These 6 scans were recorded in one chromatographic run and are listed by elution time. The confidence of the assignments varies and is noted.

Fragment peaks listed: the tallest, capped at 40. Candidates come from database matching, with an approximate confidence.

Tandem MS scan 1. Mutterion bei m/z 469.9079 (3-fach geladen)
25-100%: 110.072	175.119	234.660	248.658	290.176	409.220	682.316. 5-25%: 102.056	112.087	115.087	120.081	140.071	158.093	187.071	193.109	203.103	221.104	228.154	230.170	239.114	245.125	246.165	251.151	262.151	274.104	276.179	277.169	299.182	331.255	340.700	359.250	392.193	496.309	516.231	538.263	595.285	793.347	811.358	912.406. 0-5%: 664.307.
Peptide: [+229.1629]-LH[+15.9949]TESGEFSR (prob. 30%)
What each peak is: 102.056 [immonium E], 110.072 [immonium H], 112.087 [immonium R-NH3], 120.081 [immonium F], 158.093 [y1-NH3+], 175.119 [y1+], 187.071 [int. GE], 230.170 [whole tag], 245.125 [y2-NH3+], 248.658 [b2++], 262.151 [y2+], 274.104 [int. ESG], 290.176 [b3-H2O++], 299.182 [b3++], 392.193 [y3-NH3+], 409.220 [y3+], 496.309 [b2+], 538.263 [y4+], 595.285 [y5+], 664.307 [y6-H2O+], 682.316 [y6+], 793.347 [y7-H2O+], 811.358 [y7+], 912.406 [y8+]

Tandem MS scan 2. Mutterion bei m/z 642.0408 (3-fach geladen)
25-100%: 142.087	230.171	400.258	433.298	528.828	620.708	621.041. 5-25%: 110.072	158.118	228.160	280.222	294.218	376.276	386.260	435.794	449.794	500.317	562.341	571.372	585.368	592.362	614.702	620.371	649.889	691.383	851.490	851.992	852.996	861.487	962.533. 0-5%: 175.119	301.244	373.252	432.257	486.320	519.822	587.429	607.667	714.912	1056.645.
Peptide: [+229.1629]-K[+229.1629]M[+15.9949]EVTGLEEGK[+229.1629] (prob. 99%)
Molecular formula: C75[13C]12H149N16[15N]3O26S
Protein: Titin (Ttn, A2ASS6)
Position in protein: 15434-15444
What each peak is: 230.171 [whole tag], 294.218 [b1++], 376.276 [y1+], 432.257 [b3++], 433.298 [y2+], 562.341 [y3+], 587.429 [b1+], 620.708 [precursor-CH4SO+++], 621.041 [precursor-CH4SO+++ 13C], 691.383 [y4+], 861.487 [y6+], 962.533 [y7+], 1056.645 [b6-CH4SO+]

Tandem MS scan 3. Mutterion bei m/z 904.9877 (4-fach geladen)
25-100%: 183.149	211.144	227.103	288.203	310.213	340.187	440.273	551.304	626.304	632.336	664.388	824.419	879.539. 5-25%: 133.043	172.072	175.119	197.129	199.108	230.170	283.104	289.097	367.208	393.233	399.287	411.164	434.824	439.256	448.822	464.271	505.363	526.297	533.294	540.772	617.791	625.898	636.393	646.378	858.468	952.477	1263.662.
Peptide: [+229.1629]-YASIC[+57.0215]QQNGIVPIVEPEILPDGDHD[-18.0106]LK[+229.1629]R (prob. 40%)
What each peak is: 133.043 [immonium C(cam)], 172.072 [int. NG], 175.119 [y1+], 183.149 [int. PI-CO], 197.129 [int. VP], 199.108 [int. EP-CO], 211.144 [int. PI], 227.103 [int. EP], 230.170 [whole tag], 289.097 [int. C[+57.0215]Q], 310.213 [int. IVP], 340.187 [int. PEI], 393.233 [b1+], 439.256 [int. PIVE], 440.273 [y5++], 464.271 [b2+], 526.297 [y7++], 533.294 [b3-H2O+], 551.304 [b3+], 632.336 [y9++], 636.393 [a4+], 646.378 [b4-H2O+], 664.388 [b4+], 824.419 [b5+], 858.468 [y13++], 879.539 [y5+], 952.477 [b6+], 1263.662 [y9+]

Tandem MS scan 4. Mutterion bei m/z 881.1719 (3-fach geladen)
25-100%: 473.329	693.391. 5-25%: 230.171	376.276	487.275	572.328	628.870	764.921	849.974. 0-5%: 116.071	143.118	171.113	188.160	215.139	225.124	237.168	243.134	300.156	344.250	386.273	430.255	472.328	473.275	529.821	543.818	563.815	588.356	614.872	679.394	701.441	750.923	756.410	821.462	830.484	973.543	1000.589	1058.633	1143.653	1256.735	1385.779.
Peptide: [+229.1629]-RPFTQNLGLE[+14.0157]ELGIELDPK[+229.1629] (prob. 85%)
Molecular formula: C114[13C]8H199N27[15N]2O35
Protein: Dihydrolipoyl dehydrogenase, mitochondrial (Dld, O08749)
Position in protein: 316-334
What each peak is: 143.118 [int. LG-CO], 171.113 [int. LG], 215.139 [int. EL-CO], 225.124 [int. EL-H2O], 230.171 [whole tag], 237.168 [y2++], 243.134 [int. EL], 300.156 [int. ELG], 376.276 [y1+], 386.273 [b1+], 430.255 [b5++], 473.329 [y2+], 487.275 [b6++], 543.818 [b7++], 563.815 [b8-NH3++], 572.328 [b8++], 588.356 [y3+], 628.870 [b9++], 693.391 [y10++], 701.441 [y4+], 756.410 [b11-NH3++], 764.921 [b11++], 821.462 [b12++], 830.484 [y5+], 849.974 [b13++], 973.543 [b6+], 1000.589 [y7+], 1143.653 [b8+], 1256.735 [b9+], 1385.779 [y10+]

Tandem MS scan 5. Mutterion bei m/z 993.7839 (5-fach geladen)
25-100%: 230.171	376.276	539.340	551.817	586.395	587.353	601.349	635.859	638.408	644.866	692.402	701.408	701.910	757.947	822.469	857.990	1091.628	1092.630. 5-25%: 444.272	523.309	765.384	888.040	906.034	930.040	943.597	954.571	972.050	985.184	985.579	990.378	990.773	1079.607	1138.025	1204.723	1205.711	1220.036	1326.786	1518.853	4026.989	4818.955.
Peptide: [+229.1629]-K[+229.1629]EGNASGVSLLEALDTILPPTRPTDK[+229.1629]PLRLPLQDVYK[+229.1629] with an M+3 precursor (prob. 80%) or [+229.1629]-K[+229.1629]EGNASGVSLLEALDTILPPTRPTDK[+229.1629]PLRLPLQ[+0.9840]DVYK[+229.1629] with an M+2 precursor (prob. 10%)
The extra dalton could be deamidation or an isotope peak.
Protein: Elongation factor 1-alpha 2 (Eef1a2, P62631)
Position in protein: 219-255
What each peak is (top candidate): 230.171 [whole tag], 376.276 [y1+], 444.272 [b4++], 523.309 [b6++], 539.340 [y2+], 551.817 [b7++], 601.349 [b8++], 635.859 [b9-H2O++], 638.408 [y3+], 644.866 [b9++], 692.402 [b10-H2O++], 701.408 [b10++], 701.910 [b10++ 13C], 757.947 [b11++], 822.469 [b12++], 857.990 [b13++], 972.050 [b15++], 1091.628 [y7+], 1092.630 [y7+ 13C], 1204.723 [y8+]

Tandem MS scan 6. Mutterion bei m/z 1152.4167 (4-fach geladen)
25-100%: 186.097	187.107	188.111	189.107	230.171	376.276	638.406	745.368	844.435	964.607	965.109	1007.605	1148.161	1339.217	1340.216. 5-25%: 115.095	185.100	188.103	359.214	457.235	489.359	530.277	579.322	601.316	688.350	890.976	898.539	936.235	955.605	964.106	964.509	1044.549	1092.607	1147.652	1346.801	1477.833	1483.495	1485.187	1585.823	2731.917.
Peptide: [+229.1629]-EGNASGVSLLEALDTILPPTRPTDK[+229.1629]PLRLPLQDVYK[+229.1629] with an M+2 precursor (prob. 90%)
Molecular formula: C199[13C]12H350N49[15N]3O61
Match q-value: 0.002
Protein: Elongation factor 1-alpha 2 (Eef1a2, P62631)
Position in protein: 220-255
What each peak is: 230.171 [whole tag], 359.214 [b1+], 376.276 [y1+], 530.277 [b3+], 601.316 [b4+], 638.406 [y3+], 688.350 [b5+], 745.368 [b6+], 844.435 [b7+], 955.605 [y12-H2O++], 964.607 [y12++], 965.109 [y12++ 13C], 1044.549 [b9+], 1147.652 [precursor-NH3++++], 1339.217 [b24++], 1346.801 [y19++], 1585.823 [b14+]

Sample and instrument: Origin (species): Mus musculus. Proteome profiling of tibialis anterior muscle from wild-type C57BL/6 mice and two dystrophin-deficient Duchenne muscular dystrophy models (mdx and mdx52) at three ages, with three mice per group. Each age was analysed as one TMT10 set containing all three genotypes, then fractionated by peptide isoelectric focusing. Sample conditions: strain: C57BL/6 background; material: tibialis anterior muscle; health: mixed: healthy and Duchenne muscular dystrophy models; time: 80 weeks of age; multiplexed genotypes: wild type, mdx, mdx52 (3 mice each); fraction: IEF fraction 72. Peptides were generated by digestion with trypsin. Mass spectrometer: Q Exactive. Fragmentation method: HCD.